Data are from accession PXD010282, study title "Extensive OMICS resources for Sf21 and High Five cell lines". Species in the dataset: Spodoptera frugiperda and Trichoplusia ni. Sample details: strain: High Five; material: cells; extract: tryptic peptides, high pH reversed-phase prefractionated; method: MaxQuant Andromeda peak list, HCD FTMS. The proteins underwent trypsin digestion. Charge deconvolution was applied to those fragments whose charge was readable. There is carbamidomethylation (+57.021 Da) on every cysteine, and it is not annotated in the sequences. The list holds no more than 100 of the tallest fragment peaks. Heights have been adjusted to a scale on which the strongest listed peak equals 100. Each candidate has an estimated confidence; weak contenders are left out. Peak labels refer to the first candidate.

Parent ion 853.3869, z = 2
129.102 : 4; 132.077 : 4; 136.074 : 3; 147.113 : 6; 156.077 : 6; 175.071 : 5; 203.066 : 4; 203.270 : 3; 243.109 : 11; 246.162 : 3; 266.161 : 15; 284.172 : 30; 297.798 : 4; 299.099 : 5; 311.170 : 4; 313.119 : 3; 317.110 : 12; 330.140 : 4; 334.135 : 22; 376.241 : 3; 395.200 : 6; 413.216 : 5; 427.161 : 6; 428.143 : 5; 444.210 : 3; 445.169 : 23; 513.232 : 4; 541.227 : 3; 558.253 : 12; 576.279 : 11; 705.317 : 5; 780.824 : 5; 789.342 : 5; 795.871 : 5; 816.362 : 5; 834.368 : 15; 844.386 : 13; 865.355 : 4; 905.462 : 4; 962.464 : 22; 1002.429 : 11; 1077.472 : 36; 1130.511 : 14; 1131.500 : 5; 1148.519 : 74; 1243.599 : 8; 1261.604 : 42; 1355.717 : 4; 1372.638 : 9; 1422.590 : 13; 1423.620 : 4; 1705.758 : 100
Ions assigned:
mz,ion
129.102,y1-H2O
136.074,immonium Y
147.113,y1
175.071,a2
203.066,b2
243.109,int(NQ)
266.161,y2-H2O
284.172,y2
299.099,b3-H2O
317.110,b3
330.140,int(SNQ)
395.200,y3-H2O
413.216,y3
427.161,b4-H2O
428.143,b4-NH3
444.210,int(ADKE)
445.169,b4
541.227,b5-NH3
558.253,b5
576.279,y4
705.317,y5
795.871,y13++
816.362,y6-H2O
834.368,y6
844.386,p-H2O++
962.464,y7
1077.472,y8
1130.511,b10
1131.500,y9-NH3
1148.519,y9
1243.599,y10-H2O
1261.604,y10
1372.638,y11-NH3
1422.590,b12
Best candidate: DSNQLADKEEYEHK (confident)
Error: +0.1 ppm | Specificity: one end was not made by the enzyme